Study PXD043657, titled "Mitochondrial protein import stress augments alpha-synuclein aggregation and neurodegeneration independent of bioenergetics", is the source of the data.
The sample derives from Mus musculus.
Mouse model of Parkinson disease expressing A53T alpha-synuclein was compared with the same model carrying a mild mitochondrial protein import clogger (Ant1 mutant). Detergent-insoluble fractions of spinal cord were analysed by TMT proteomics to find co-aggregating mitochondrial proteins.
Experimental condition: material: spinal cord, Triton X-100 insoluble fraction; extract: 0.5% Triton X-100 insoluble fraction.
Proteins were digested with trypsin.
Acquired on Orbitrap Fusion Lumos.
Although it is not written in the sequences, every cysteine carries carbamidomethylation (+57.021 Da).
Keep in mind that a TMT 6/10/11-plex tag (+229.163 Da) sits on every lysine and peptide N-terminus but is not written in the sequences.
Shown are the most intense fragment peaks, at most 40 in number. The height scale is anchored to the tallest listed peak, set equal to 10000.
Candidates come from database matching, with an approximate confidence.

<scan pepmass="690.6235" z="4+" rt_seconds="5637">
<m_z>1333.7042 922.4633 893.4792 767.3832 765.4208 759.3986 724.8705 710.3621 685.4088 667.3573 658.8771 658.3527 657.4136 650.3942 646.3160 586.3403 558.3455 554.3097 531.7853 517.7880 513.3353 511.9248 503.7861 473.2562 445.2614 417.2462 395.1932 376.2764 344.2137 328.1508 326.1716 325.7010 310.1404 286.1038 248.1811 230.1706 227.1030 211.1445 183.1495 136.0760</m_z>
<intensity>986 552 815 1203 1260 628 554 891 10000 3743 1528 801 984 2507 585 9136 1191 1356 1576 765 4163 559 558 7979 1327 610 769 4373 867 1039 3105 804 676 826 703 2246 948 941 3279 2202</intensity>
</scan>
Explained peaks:
m/z 376.2764: y1 +K
m/z 513.3353: y2 +H
m/z 650.3942: y3 +H
m/z 325.7010: y3(2+)
m/z 765.4208: y4 +D
m/z 893.4792: y5 +Q
m/z 503.7861: y6(2+) +L
m/z 554.3097: y7(2+) +T
m/z 1333.7042: y9 +PE
m/z 667.3573: y9(2+)
m/z 724.8705: y10(2+) +D
m/z 344.2137: b1 +N
m/z 473.2562: b2 +E
m/z 586.3403: b3 +I
m/z 685.4088: b4 +V
m/z 658.3527: y9-18(2+)
m/z 445.2614: a2
m/z 558.3455: a3
m/z 657.4136: a4
m/z 183.1495: PI-28 internal
m/z 211.1445: PI internal
m/z 227.1030: PE internal
m/z 310.1404: PET-18 internal
m/z 326.1716: PID internal
m/z 328.1508: PET internal
m/z 230.1706: intact tag
Best hit: NEIVPIDSTLDPETLQDHHK (secure)
Formula: C115[13C]8H197N29[15N]2O40
Calculated mass: 2758.4543 Da
Precursor error: +3.8 ppm
Share of listed intensity explained: 83%
Bonds covered: 13 of 19
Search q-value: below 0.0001
Precursor neutral mass: 2758.465 Da
Stretches of unproven order: P5-L10, P12-E13